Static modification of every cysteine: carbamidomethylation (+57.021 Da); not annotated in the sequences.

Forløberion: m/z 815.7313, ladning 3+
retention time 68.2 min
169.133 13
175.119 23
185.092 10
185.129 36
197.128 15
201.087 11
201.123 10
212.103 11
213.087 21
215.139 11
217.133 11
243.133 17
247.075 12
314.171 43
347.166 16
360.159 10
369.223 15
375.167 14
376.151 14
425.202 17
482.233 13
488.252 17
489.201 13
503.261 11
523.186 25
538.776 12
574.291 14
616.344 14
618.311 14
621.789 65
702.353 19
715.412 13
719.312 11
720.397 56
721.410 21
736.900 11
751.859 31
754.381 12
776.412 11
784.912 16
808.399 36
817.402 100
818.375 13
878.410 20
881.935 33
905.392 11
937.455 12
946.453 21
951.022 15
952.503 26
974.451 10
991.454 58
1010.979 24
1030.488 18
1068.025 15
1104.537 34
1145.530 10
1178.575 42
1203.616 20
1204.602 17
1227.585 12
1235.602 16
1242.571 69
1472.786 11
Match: MDLEKPNYIVPDYM[Oxidation]PVVYDK, probability 0.99
Modified residues: oxidation on M14; Theoretical neutral mass: 2444.1644 Da; Error: +3.1 ppm; Share of listed intensity explained: 37%; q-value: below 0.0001; Measured neutral mass: 2444.172 Da; Residues the ladder does not order: M1-D2, K5-Y8, P11-D12, Y13-M14, P15-V17, Y18-K20
Interpreted peaks:
ion	m/z
b2	247.075
b3	360.159
internal-PNY	375.167
internal-PDY	376.151
y3	425.202
internal-PNYI	488.252
b4	489.201
internal-KPNY	503.261
internal-PDYM[Oxidation]	523.186
internal-PVVYD	574.291
y10^2+	621.789
y6	720.397
b8	991.454
y8	1030.488
b9	1104.537
y10-64	1178.575
b10	1203.616
y10	1242.571

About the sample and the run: Organisms in this study: Homo sapiens and Mus musculus. The study maps the composition of the excitatory synapse by proteomics of postsynaptic density (PSD) preparations from human iPSC-derived induced neurons and third-trimester fetal human cortex. It also maps the interactors of the neurodevelopmental disorder proteins CUL3 and DDX3X by immunoprecipitation from adult mouse cortex, with IgG as control. Sample details: strain: hiPSC-derived induced neurons; material: induced neurons; time: 3 weeks; extract: postsynaptic density fraction. For digestion, trypsin was used. Instrument: Q Exactive; fragmentation: HCD.